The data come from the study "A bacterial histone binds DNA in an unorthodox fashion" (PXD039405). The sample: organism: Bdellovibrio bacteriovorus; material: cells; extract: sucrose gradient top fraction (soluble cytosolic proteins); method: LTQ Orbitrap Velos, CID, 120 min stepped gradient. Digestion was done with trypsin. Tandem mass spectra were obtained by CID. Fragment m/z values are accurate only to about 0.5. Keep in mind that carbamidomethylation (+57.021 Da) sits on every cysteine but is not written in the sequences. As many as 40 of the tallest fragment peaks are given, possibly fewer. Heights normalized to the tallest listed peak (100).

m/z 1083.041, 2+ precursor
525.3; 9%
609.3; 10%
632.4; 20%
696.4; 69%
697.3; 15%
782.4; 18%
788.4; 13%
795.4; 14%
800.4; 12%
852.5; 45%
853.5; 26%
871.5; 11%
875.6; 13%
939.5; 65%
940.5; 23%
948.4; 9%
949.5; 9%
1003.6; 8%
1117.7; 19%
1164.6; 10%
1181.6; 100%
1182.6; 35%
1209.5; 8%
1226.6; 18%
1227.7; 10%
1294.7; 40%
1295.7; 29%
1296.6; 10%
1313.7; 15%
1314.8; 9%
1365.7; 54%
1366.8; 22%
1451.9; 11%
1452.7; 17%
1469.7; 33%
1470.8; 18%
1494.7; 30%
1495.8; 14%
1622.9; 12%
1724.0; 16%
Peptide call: AEGLATQEALNQSGVSTM[+15.9949]TLK 0.99
Modified residues: oxidation on M18 | Chemical formula: C89H153N25O35S | Calculated monoisotopic mass: 2164.0682 Da | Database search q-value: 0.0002 | Species: Bdellovibrio bacteriovorus | Measured neutral mass: 2164.067 Da
Assigned peaks: 609.3: y5, 696.4: y6, 795.4: y7, 852.5: y8, 939.5: y9, 1181.6: y11, 1294.7: y12, 1365.7: y13, 1494.7: y14, 1622.9: y15, 1724.0: y16, 800.4: b8, 871.5: b9, 1226.6: b12, 1313.7: b13, 1469.7: b15, 1164.6: y11-NH3, 525.3: b6-H2O, 782.4: b8-H2O, 1209.5: b12-NH3, 1452.7: b15-NH3, 697.3: y6 isotope, 940.5: y9 isotope, 1182.6: y11 isotope, 1227.7: b12 isotope, 1314.8: b13 isotope, 1366.8: y13 isotope, 1470.8: b15 isotope, 1495.8: y14 isotope